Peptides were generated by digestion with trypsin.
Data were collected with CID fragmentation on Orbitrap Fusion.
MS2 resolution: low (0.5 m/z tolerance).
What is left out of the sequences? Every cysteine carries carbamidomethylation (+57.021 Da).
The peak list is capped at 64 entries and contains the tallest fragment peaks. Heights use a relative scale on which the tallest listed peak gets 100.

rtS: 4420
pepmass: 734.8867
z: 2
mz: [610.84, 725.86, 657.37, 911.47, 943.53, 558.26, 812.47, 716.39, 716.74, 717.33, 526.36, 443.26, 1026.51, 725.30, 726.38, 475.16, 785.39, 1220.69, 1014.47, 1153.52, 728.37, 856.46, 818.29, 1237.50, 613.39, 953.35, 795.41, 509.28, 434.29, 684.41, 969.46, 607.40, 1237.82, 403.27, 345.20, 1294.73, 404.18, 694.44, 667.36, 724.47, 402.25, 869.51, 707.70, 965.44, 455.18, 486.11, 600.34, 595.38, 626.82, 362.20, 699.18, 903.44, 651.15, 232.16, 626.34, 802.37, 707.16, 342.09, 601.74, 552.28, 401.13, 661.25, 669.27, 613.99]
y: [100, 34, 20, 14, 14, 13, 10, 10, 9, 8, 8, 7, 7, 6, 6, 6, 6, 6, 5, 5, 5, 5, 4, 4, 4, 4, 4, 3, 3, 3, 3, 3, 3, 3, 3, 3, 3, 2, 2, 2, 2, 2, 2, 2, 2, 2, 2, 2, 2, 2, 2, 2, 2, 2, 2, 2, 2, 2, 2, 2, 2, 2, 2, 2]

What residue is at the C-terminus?
R, arginine.

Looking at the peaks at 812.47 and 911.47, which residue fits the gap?
That is a gap of 99.00, so it matches valine (V) (residue mass 99.07).

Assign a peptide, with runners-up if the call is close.
VIESALQAVDPNGR (prob. 0.99)

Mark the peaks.
parent-H2O++ (725.86), y6 (657.37), b9 (911.47), y5 (558.26), b8 (812.47), y4 (443.26), b10 (1026.51), b12-NH3 (1220.69), y7 (728.37), y8 (856.46), b12 (1237.50), b6 (613.39), b8-NH3 (795.41), y9 (969.46), b13 (1294.73), b7-NH3 (724.47), b6-H2O (595.38), y2 (232.16)

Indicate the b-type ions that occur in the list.
b6, b8, b9, b10, b12 and b13.

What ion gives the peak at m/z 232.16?
It is y2 at m/z 232.16: the last 2 residues (GR), charge 1+.

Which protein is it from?
Arginase (AB1Y20_014035, A0AB34IHE9), residues 321 to 334.

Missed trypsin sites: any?
Missed sites: 0.